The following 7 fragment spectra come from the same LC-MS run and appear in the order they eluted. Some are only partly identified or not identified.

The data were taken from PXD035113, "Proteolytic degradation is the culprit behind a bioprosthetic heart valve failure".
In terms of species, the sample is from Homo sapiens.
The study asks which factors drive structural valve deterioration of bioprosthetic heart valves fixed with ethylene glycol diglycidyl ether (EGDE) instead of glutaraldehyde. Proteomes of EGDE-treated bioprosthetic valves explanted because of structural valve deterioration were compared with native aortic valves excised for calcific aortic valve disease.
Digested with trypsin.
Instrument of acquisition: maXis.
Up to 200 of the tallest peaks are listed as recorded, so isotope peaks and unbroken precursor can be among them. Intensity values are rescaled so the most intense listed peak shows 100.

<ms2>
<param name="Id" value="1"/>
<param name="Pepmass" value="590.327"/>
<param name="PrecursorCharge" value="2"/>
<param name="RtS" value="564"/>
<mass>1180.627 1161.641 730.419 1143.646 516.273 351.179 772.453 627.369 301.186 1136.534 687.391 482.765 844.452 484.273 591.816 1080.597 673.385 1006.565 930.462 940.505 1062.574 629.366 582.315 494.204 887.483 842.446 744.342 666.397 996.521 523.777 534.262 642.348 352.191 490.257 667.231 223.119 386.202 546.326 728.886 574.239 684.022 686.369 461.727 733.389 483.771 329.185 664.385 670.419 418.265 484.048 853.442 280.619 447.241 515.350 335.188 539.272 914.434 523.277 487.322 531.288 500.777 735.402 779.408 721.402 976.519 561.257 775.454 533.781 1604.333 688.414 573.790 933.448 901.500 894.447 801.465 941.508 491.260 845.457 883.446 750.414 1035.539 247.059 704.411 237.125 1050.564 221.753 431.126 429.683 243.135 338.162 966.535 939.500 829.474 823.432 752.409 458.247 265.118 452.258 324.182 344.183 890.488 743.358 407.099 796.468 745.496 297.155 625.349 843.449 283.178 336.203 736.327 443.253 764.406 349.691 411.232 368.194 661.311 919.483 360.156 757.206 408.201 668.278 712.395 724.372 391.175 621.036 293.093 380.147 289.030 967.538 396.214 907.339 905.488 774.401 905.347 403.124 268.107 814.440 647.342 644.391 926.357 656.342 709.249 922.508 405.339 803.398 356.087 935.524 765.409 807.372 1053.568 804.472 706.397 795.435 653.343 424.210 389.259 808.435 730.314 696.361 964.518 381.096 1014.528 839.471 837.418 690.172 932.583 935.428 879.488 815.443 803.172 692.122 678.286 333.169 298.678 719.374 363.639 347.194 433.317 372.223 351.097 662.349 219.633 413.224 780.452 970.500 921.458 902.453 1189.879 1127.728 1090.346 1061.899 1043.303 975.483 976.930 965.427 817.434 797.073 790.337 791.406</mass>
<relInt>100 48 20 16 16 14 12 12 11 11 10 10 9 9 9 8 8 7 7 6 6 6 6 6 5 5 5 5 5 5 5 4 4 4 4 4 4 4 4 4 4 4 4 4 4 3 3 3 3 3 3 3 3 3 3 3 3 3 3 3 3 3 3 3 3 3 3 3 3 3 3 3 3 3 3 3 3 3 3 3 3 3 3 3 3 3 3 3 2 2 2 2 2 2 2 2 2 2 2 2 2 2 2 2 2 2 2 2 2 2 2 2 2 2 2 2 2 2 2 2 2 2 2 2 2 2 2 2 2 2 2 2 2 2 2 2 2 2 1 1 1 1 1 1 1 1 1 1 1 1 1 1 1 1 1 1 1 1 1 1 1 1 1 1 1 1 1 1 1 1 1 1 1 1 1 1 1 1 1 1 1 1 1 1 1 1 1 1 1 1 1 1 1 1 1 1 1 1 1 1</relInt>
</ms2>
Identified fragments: no assignments
Assignment: no reliable match

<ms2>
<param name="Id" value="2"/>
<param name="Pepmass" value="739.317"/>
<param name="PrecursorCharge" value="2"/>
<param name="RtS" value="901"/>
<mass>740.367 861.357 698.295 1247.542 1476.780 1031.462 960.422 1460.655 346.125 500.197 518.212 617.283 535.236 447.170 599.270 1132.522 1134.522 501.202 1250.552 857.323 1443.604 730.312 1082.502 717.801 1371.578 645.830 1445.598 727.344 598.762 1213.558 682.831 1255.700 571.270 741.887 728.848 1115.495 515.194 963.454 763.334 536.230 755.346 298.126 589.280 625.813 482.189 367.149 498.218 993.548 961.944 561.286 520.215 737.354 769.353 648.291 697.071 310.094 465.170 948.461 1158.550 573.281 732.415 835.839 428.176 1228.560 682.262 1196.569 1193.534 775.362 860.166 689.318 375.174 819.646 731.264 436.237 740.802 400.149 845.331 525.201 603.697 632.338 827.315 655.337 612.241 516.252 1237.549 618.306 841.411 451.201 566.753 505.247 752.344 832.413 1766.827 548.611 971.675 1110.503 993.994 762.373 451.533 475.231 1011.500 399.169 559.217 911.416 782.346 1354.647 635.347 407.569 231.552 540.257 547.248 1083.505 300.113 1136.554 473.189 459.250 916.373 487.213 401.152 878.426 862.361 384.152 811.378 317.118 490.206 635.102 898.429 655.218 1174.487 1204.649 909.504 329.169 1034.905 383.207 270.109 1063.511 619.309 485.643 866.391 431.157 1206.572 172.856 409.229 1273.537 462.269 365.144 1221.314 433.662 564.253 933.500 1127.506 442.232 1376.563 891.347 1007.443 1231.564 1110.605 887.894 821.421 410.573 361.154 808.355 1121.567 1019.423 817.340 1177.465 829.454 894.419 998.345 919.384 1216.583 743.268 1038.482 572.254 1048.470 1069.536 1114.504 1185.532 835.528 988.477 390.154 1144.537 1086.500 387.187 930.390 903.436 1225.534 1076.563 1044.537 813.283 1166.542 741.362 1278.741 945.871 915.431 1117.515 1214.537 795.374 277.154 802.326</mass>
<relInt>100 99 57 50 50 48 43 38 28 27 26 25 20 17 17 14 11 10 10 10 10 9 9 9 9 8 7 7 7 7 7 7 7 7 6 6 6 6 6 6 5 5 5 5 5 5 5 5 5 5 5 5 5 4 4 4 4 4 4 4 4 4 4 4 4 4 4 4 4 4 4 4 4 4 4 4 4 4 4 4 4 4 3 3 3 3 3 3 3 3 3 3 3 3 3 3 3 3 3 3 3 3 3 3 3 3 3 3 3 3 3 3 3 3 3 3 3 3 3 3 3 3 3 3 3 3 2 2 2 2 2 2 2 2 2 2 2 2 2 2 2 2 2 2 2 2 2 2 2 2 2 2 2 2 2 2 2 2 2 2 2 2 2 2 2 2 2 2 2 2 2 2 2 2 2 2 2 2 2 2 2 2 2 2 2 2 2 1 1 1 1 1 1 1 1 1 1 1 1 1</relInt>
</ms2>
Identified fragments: no assignments
Assignment: unknown

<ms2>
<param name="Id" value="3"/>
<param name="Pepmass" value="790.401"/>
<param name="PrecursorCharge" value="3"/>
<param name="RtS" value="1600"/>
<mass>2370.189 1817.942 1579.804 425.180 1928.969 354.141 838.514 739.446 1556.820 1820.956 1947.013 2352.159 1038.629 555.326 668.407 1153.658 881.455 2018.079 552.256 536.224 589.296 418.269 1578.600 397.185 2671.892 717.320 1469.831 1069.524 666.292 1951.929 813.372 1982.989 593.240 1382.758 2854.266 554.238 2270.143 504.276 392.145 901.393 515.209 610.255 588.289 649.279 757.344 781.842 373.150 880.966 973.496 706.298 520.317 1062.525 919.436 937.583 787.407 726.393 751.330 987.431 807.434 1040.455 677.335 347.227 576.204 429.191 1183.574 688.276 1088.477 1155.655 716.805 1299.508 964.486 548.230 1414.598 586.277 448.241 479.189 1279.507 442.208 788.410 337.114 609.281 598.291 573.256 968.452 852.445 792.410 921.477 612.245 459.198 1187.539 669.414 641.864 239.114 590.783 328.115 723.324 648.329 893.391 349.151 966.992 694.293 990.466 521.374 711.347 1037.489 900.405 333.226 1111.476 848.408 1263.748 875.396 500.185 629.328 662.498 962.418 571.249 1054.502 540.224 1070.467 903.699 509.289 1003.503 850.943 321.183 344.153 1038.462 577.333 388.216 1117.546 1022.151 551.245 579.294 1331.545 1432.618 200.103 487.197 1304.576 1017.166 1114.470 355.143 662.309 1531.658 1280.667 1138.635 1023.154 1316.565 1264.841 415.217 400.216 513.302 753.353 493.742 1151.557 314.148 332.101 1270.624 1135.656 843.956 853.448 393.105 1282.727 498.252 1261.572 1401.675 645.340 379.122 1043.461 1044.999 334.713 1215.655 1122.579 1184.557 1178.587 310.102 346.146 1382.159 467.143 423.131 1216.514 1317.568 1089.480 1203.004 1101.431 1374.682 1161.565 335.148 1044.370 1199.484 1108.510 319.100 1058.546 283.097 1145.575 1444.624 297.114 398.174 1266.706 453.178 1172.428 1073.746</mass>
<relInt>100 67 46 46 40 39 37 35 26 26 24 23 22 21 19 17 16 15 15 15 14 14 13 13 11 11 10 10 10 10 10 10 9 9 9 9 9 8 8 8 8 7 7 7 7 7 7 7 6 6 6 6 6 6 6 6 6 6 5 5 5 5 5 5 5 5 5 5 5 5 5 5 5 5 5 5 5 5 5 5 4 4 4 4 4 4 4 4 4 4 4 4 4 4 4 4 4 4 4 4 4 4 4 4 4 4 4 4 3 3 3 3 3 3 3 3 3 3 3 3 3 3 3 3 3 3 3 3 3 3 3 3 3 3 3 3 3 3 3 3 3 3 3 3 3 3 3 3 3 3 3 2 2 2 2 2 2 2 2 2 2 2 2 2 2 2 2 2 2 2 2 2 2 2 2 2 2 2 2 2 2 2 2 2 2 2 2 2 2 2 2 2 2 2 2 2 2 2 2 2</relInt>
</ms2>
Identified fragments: no assignments
Assignment: unknown

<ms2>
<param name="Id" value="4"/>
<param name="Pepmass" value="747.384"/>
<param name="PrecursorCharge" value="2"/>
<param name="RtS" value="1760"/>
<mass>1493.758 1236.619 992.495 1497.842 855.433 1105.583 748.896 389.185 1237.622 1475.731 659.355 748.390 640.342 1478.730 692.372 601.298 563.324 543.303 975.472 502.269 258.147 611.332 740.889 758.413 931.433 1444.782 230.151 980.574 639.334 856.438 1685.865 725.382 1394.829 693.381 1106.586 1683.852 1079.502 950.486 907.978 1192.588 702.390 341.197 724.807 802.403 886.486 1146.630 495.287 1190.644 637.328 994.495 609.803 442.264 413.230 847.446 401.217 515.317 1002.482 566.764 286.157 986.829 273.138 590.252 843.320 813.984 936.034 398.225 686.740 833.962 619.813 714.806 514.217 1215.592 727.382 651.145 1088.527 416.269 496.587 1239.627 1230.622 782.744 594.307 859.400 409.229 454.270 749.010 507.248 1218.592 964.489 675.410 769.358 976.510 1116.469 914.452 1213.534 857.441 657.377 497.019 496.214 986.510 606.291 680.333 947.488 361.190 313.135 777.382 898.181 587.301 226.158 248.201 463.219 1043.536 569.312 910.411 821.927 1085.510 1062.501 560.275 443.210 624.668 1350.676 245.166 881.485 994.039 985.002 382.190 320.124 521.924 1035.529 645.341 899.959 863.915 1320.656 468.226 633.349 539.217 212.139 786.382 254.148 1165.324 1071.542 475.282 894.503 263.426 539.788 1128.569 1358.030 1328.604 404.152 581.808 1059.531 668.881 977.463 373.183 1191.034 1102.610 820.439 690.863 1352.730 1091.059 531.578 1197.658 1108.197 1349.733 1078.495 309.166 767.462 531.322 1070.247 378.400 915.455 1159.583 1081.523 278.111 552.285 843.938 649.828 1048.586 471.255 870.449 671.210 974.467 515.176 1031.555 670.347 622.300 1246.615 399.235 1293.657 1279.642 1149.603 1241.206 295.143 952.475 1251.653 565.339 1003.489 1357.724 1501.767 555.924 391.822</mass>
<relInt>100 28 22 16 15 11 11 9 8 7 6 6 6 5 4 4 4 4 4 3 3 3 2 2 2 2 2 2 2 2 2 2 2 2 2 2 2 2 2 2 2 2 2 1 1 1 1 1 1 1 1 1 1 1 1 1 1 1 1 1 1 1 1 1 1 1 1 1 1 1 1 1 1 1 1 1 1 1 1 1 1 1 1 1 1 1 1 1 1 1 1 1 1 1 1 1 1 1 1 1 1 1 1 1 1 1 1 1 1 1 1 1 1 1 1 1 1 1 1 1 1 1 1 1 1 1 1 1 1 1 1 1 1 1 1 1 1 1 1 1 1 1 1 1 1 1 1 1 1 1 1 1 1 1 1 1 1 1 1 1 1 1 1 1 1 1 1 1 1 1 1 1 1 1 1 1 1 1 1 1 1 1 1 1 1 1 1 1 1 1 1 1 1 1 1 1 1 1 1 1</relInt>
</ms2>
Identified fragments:
- a2, 230.151
- b2, 258.147
- a3, 361.190
- int MLH, 382.190
- b3, 389.185
- y3-NH3, 399.235
- b4, 502.269
- y4, 563.324
- y9-H2O++, 609.803
- a5, 611.332
- b5, 639.334
- y5, 692.372
- y5 isotope, 693.381
- y6, 855.433
- y6 isotope, 856.438
- y6 2nd isotope, 857.441
- b7, 931.433
- y7-NH3, 975.472
- y7, 992.495
- b8, 1078.495
- y8, 1105.583
- y8 isotope, 1106.586
- y9, 1236.619
- y9 isotope, 1237.622
- p, 1493.758
Assignment: (cam)-SLMLHYEFLQR (confidence 0.65); none of these (confidence 0.35)

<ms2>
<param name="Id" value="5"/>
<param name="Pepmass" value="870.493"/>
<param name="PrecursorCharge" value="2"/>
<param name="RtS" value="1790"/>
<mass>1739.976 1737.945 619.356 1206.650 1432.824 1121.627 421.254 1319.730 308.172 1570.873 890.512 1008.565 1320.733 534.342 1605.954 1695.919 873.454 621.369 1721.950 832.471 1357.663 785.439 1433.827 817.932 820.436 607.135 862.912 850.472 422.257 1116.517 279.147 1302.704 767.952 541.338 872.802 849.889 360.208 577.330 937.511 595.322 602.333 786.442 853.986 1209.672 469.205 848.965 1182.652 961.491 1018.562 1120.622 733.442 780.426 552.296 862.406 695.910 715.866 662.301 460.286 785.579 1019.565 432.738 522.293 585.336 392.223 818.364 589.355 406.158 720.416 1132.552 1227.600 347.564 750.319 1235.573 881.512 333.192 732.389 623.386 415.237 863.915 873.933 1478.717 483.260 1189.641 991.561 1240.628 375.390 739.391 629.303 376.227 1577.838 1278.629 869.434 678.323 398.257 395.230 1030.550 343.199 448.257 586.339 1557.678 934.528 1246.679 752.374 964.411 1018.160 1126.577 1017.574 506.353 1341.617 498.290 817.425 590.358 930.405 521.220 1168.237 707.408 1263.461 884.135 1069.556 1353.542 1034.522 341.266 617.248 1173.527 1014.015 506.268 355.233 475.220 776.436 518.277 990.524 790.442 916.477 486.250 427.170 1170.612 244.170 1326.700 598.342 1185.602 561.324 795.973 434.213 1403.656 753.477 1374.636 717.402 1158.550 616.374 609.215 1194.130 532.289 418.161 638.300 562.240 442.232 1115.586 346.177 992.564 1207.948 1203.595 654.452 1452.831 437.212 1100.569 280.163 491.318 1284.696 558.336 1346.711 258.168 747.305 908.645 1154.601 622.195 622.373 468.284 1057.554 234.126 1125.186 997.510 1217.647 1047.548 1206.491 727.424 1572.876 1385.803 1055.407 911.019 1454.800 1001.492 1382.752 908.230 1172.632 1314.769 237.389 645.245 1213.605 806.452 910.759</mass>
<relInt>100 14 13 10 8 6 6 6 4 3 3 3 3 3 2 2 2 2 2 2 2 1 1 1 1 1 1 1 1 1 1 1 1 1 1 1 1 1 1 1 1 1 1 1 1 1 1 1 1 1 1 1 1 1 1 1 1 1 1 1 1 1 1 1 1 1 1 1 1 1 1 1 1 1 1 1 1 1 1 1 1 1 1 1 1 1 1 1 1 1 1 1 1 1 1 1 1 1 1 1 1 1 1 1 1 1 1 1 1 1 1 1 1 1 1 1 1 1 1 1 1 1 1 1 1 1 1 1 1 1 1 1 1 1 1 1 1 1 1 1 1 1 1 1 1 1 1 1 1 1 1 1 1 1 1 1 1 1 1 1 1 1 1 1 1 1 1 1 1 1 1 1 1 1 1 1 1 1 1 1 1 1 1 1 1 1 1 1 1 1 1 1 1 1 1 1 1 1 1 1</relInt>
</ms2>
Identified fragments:
- b2, 308.172
- b3, 421.254
- b3 isotope, 422.257
- b4, 534.342
- b10++, 561.324
- y11-NH3++, 595.322
- y5-NH3, 602.333
- y5, 619.356
- b5, 621.369
- b5 isotope, 622.373
- y14-H2O++, 776.436
- y14++, 785.439
- b7-H2O, 832.471
- b7, 850.472
- y8, 890.512
- b8, 937.511
- b9-H2O, 990.524
- b9, 1008.565
- y9, 1018.562
- y9 isotope, 1019.565
- b10, 1121.627
- y11-NH3, 1189.641
- y11, 1206.650
- y12-NH3, 1302.704
- y12, 1319.730
- y12 isotope, 1320.733
- y13, 1432.824
- y13 isotope, 1433.827
- p, 1739.976
Assignment: (cam)-IHLISTQSAIPYALR (confidence 0.65); IH(cam)LISTQSAIPYALR (confidence 0.05); none of these (confidence 0.30)

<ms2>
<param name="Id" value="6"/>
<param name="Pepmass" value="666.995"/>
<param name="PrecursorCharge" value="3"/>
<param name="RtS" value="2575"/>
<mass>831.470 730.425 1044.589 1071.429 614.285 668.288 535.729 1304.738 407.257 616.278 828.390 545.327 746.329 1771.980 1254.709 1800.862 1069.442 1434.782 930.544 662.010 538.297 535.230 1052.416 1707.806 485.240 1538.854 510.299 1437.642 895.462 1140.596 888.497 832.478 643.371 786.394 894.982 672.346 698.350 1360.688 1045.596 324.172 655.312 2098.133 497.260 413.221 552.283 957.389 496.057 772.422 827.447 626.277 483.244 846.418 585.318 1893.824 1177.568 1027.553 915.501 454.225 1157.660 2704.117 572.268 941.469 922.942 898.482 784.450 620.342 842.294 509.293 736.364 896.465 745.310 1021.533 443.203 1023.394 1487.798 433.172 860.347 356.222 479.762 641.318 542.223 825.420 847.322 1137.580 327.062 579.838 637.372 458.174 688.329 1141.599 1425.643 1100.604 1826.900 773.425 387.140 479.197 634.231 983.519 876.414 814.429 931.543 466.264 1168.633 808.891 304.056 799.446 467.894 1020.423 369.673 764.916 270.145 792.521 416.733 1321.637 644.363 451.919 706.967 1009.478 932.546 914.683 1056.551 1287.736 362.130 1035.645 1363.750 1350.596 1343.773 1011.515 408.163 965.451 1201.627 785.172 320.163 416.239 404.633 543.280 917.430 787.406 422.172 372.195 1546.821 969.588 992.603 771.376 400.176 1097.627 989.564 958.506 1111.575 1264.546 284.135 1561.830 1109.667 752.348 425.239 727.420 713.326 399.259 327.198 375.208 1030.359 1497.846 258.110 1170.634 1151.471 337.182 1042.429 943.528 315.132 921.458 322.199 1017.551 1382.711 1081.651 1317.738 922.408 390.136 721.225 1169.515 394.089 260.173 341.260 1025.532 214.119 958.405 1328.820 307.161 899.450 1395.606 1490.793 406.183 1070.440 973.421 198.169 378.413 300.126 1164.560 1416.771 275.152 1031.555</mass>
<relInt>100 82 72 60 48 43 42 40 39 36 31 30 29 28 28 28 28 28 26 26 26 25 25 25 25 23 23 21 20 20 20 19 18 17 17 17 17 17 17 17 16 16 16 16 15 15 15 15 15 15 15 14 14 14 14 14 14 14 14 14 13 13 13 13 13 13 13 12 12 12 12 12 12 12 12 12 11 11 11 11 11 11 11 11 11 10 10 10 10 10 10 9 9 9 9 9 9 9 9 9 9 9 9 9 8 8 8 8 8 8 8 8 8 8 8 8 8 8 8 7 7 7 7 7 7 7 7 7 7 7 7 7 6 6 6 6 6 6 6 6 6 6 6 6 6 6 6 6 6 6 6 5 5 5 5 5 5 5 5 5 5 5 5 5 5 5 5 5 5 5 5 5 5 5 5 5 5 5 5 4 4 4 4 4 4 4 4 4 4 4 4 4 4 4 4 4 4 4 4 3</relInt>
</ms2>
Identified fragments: no assignments
Assignment: unknown

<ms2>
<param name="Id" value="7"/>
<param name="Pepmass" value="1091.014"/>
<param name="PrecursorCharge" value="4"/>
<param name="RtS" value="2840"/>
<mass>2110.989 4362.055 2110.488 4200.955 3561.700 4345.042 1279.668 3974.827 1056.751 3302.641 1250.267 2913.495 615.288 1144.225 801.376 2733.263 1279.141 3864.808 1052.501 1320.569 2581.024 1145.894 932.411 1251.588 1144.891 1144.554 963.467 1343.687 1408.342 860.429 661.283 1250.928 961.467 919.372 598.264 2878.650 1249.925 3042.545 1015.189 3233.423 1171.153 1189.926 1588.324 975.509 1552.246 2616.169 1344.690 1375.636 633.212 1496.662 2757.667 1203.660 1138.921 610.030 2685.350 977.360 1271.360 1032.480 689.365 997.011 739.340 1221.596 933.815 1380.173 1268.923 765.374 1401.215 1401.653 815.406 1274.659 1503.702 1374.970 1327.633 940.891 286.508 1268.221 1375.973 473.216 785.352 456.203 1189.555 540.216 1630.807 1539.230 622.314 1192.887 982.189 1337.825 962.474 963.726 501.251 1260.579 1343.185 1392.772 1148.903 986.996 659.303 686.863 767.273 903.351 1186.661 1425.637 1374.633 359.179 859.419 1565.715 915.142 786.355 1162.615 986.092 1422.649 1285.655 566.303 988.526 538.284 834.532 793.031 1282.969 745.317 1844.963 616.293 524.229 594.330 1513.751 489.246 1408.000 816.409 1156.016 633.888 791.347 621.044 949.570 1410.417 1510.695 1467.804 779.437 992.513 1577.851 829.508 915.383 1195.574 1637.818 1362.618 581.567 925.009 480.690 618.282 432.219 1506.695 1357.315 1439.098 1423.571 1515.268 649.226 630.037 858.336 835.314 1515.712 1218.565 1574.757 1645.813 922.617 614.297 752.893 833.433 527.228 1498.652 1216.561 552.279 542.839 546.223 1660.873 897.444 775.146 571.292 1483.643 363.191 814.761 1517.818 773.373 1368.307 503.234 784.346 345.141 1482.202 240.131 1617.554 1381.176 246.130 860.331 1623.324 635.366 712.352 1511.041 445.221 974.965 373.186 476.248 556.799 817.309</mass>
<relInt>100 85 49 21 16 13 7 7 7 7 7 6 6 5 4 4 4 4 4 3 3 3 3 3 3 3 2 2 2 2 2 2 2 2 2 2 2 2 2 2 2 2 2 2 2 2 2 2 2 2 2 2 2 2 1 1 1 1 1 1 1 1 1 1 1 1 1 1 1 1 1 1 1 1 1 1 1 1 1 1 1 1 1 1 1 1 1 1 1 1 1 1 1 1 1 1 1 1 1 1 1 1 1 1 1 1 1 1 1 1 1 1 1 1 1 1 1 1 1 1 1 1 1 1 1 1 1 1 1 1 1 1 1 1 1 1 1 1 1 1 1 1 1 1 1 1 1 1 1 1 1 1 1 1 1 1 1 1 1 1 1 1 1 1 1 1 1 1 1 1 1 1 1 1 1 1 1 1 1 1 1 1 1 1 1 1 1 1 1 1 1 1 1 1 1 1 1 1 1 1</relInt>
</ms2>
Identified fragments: no assignments
Assignment: unassigned